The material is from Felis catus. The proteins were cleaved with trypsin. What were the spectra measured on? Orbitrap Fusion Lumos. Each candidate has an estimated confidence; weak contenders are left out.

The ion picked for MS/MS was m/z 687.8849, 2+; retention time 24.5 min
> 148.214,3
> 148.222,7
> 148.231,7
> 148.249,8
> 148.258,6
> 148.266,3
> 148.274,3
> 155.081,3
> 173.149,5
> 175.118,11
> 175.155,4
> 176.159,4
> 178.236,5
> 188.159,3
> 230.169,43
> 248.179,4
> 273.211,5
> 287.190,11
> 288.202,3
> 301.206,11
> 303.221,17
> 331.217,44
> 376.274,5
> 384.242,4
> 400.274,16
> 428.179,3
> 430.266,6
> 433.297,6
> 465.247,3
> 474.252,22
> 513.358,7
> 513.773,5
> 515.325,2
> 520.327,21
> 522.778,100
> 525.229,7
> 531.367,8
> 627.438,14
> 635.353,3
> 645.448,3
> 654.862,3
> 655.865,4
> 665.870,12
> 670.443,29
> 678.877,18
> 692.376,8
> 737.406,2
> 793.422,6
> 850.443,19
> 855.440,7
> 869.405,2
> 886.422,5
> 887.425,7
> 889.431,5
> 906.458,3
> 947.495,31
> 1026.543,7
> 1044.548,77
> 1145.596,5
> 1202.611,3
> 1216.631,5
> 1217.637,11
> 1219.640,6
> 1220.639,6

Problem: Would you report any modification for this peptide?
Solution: Yes, the peptide carries a TMT 6/10/11-plex tag on the N-terminus and a TMT 6/10/11-plex tag on K10.

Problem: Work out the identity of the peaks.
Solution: 376.27 is y1 +K(tmt), 433.30 is y2 +G, 520.33 is y3 +S, 635.35 is y4 +D, 692.38 is y5 +G, 793.42 is y6 +T, 850.44 is y7 +G, 947.50 is y8 +P, 474.25 is y8++, 1044.55 is y9 +P, 522.78 is y9++, 331.22 is b1 +(tmt)-T, 855.44 is b7, 465.25 is y8-H2O++, 1026.54 is y9-H2O, 513.77 is y9-H2O++, 303.22 is a1, 400.27 is a2, 678.88 is prec-H2O++, 155.08 is internal PG, 428.18 is internal PGTGD, 525.23 is internal PPGTGD, 230.17 is whole tag

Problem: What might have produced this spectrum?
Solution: (tmt)-TPPGTGDSGK(tmt), probability 0.99

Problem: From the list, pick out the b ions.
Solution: b1 and b7.

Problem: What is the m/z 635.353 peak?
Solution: At m/z 635.353: y4, corresponding to the last 4 residues (DSGK), charge 1+.

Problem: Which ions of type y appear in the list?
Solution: y1, y2, y3, y4, y5, y6, y7, y8 and y9.